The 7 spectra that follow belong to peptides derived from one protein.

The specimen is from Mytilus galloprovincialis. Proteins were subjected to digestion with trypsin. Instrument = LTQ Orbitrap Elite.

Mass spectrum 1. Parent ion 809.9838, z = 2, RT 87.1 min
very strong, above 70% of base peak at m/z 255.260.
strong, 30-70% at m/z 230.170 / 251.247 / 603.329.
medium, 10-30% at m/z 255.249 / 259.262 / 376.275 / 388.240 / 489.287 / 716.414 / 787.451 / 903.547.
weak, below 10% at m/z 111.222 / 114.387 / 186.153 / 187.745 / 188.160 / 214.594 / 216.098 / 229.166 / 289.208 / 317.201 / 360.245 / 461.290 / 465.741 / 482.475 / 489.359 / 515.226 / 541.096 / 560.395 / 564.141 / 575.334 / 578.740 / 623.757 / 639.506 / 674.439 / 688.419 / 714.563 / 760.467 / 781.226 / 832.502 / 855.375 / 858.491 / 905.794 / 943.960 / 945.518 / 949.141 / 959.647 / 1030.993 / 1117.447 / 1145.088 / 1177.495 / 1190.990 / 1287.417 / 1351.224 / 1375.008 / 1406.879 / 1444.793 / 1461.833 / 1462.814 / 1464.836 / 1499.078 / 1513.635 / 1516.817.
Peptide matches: {"[TMT6plex]-SATNIAASNALK[TMT6plex]": 0.99}
Interpreted peaks: whole tag 230.170, a1 289.208, b1 317.201, a2 360.245, y1 376.275, b2 388.240, a3 461.290, b3 489.287, y2 489.359, y3 560.395, a4 575.334, b4 603.329, y4 674.439, a5 688.419, b5 716.414, b6 787.451, y6 832.502, b7 858.491, y7 903.547, b8 945.518

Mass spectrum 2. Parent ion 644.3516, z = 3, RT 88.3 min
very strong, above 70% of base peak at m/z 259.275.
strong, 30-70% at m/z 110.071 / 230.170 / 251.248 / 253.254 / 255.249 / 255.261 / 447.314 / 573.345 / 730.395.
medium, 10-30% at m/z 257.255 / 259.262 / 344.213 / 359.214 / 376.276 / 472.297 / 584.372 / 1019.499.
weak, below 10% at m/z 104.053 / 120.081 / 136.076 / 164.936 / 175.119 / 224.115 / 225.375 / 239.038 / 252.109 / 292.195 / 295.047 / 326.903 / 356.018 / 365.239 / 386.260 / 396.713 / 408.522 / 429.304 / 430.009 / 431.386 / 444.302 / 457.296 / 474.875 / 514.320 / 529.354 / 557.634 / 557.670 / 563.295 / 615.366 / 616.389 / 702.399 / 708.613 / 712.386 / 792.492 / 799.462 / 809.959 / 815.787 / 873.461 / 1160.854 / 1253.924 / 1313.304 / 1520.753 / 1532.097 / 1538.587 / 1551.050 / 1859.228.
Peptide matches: {"[TMT6plex]-NLGESMTGITNHAK[TMT6plex]": 0.99}
Interpreted peaks: imm M 104.053, imm H 110.071, whole tag 230.170, b1 344.213, y1 376.276, a2 429.304, y2 447.314, b2 457.296, b3 514.320, y3 584.372, a5 702.399, b5-H2O 712.386, b5 730.395, y5 799.462, b8 1019.499

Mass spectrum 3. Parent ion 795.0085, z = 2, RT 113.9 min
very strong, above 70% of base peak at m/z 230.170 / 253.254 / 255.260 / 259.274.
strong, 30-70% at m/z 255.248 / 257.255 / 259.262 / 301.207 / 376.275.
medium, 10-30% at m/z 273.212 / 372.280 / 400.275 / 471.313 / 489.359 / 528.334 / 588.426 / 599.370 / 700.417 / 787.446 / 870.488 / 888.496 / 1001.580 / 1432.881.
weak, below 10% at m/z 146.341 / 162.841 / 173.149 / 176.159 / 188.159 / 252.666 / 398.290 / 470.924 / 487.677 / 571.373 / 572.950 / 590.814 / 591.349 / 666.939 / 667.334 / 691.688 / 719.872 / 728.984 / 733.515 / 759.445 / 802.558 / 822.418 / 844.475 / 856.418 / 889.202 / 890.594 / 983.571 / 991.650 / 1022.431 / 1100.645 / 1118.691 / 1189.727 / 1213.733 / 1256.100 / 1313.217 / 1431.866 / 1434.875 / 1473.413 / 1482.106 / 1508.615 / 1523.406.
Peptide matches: {"[TMT6plex]-AVAGATSTLVLK[TMT6plex]": 0.99}
Interpreted peaks: whole tag 230.170, a1 273.212, b1 301.207, a2 372.280, y1 376.275, b2 400.275, b3 471.313, y2 489.359, b4 528.334, a5 571.373, y3 588.426, b5 599.370, b6 700.417, b7 787.446, y5 802.558, b8-H2O 870.488, b8 888.496, b9-H2O 983.571, b9 1001.580, b10 1100.645, y9 1118.691, y10 1189.727, b11 1213.733

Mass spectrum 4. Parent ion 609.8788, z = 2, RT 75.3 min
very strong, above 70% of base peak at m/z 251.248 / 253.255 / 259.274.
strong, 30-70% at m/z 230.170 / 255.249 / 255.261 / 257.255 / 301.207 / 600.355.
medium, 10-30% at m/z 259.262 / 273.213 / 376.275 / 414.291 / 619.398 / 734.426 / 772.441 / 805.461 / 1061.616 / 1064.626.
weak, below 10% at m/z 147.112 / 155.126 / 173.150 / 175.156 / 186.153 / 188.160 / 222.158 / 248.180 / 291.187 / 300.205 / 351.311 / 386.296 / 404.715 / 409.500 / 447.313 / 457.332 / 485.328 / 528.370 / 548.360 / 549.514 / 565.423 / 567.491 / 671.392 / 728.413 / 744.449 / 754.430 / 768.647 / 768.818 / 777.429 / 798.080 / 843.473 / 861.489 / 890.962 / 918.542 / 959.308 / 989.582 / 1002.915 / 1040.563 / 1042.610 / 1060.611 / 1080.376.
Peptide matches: {"[TMT6plex]-ALADATAK[TMT6plex]": 0.99}
Interpreted peaks: whole tag 230.170, a1 273.213, b1 301.207, y1 376.275, a2 386.296, b2 414.291, y2 447.313, a3 457.332, b3 485.328, y3 548.360, b4 600.355, y4 619.398, b5 671.392, y5 734.426, a6 744.449, b6-H2O 754.430, b6 772.441, y6 805.461, b7 843.473, y7 918.542

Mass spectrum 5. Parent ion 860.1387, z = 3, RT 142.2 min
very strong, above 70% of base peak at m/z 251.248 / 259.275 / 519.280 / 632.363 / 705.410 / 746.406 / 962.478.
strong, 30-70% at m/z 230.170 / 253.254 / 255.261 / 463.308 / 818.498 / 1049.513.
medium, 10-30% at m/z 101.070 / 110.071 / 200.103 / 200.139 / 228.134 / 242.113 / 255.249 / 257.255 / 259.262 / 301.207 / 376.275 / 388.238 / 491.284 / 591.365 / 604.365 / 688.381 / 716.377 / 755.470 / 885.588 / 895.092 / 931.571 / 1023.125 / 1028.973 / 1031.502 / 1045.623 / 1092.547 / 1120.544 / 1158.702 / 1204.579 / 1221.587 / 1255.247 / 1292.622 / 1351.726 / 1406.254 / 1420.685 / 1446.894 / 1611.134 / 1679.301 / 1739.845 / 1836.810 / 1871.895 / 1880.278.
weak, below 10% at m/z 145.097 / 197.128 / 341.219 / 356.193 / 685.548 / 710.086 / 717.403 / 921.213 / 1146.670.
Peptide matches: {"[TMT6plex]-ASMLNTDSATAQLNLINQSK[TMT6plex]": 0.99}
Interpreted peaks: imm Q 101.070, internal-AQ 200.103, internal-LN-CO 200.139, internal-LN 228.134, whole tag 230.170, b1 301.207, internal-LNL 341.219, internal-QLN 356.193, y1 376.275, b2 388.238, y2 463.308, a3 491.284, b3 519.280, y3 591.365, a4 604.365, b4 632.363, y4-NH3 688.381, y4 705.410, b5 746.406, y5 818.498, y6 931.571, b7 962.478, b8-H2O 1031.502, y7 1045.623, b8 1049.513, a9 1092.547, b9 1120.544, y8 1158.702, b10-NH3 1204.579, b10 1221.587, b11 1292.622, b12 1420.685

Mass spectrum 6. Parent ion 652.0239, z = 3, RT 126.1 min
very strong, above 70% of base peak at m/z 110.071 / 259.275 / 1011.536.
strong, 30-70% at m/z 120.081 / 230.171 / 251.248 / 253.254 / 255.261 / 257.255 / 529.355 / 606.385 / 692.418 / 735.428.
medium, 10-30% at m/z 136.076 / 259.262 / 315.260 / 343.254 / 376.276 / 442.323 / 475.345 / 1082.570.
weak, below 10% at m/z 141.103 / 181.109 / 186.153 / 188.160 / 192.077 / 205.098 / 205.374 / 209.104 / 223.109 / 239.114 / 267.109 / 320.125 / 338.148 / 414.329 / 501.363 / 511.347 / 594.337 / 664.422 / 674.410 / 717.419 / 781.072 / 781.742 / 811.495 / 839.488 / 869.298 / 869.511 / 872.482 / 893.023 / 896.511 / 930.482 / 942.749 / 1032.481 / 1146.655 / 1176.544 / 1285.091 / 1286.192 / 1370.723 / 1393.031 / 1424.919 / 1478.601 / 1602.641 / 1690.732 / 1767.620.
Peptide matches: {"[TMT6plex]-IVSYFGDAHEMVK[TMT6plex]": 0.99}
Interpreted peaks: imm H 110.071, imm F 120.081, imm Y 136.076, internal-AH-CO 181.109, internal-FG 205.098, internal-AH 209.104, whole tag 230.171, internal-HE-CO 239.114, internal-HE 267.109, a1 315.260, internal-FGD 320.125, internal-AHE 338.148, b1 343.254, y1 376.276, a2 414.329, b2 442.323, y2 475.345, a3 501.363, b3-H2O 511.347, b3 529.355, y3 606.385, a4 664.422, b4-H2O 674.410, b4 692.418, y4-H2O 717.419, y4 735.428, a5 811.495, b5 839.488, y5 872.482, b6 896.511, b7 1011.536, b8 1082.570

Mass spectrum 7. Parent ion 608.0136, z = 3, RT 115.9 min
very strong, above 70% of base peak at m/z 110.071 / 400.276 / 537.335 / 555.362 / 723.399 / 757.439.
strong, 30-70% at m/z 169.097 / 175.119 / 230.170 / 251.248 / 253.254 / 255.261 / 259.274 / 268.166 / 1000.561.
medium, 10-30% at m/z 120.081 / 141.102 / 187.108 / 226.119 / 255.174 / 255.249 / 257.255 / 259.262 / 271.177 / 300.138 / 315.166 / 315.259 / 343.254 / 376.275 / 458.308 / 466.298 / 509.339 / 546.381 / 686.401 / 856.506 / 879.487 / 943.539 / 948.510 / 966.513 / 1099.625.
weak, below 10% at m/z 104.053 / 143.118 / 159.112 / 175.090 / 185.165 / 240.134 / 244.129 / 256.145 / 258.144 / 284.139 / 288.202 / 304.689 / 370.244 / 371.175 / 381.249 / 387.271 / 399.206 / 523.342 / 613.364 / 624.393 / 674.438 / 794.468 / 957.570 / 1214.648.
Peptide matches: {"[TMT6plex]-IGHADVGSVAMPAVLR": 0.99}
Interpreted peaks: imm M 104.053, imm H 110.071, internal-PA-CO 141.102, internal-SV-CO 159.112, internal-PA 169.097, y1 175.119, internal-SV 187.108, internal-VGS-H2O 226.119, whole tag 230.170, internal-SVA-H2O 240.134, internal-VGS 244.129, internal-SVA 258.144, internal-PAV 268.166, y2-NH3 271.177, y2 288.202, internal-AMP 300.138, b4(2+) 304.689, internal-GSVA 315.166, a1 315.259, b1 343.254, y3-NH3 370.244, internal-AMPA 371.175, internal-PAVL 381.249, y3 387.271, internal-VAMP 399.206, b2 400.276, y4 458.308, a3 509.339, b3 537.335, y5 555.362, y6 686.401, b5 723.399, y7 757.439, y8 856.506, b7 879.487, y9 943.539, b8-H2O 948.510, b8 966.513, y10 1000.561, y11 1099.625, y12 1214.648

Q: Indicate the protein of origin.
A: Talin (MGAL_10B081162, A0A8B6F0P5).